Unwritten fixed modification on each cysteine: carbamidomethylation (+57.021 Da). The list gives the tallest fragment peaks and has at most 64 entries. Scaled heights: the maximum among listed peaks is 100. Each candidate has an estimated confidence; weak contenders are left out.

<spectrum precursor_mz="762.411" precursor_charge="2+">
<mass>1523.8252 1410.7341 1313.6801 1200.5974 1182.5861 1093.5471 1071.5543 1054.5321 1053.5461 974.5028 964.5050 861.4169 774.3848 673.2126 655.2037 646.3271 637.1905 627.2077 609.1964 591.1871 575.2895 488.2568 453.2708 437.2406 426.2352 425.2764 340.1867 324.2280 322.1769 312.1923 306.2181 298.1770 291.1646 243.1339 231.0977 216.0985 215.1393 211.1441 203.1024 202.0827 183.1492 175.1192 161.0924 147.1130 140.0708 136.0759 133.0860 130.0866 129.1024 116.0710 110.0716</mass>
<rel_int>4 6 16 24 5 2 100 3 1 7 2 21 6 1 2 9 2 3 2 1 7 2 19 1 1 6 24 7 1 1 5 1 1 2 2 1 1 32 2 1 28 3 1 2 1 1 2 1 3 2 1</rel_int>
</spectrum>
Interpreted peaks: y1 (175.1192) | a2 (183.1492) | b2 (211.1441) | internal IE-CO (215.1393) | internal SQ (216.0985) | internal IE (243.1339) | internal PIS (298.1770) | b3-H2O (306.2181) | internal PIE-H2O (322.1769) | b3 (324.2280) | internal PIE (340.1867) | a4 (425.2764) | internal PISQ (426.2352) | internal PIEP (437.2406) | b4 (453.2708) | y4 (488.2568) | y5 (575.2895) | y6 (646.3271) | y7 (774.3848) | y8 (861.4169) | y9 (974.5028) | y10-H2O (1053.5461) | y10-NH3 (1054.5321) | y10 (1071.5543) | y11-H2O (1182.5861) | y11 (1200.5974) | y12 (1313.6801) | y13 (1410.7341) | p (1523.8252)
ID: LPIEPISQASANQR
Estimated probability: 0.99
Calculated monoisotopic mass: 1522.8104 Da; Matched intensity: 90%

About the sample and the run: Digestion was done with trypsin. Measured on Q Exactive. Fragment peaks have been charge-reduced to 1+ wherever their charge could be determined.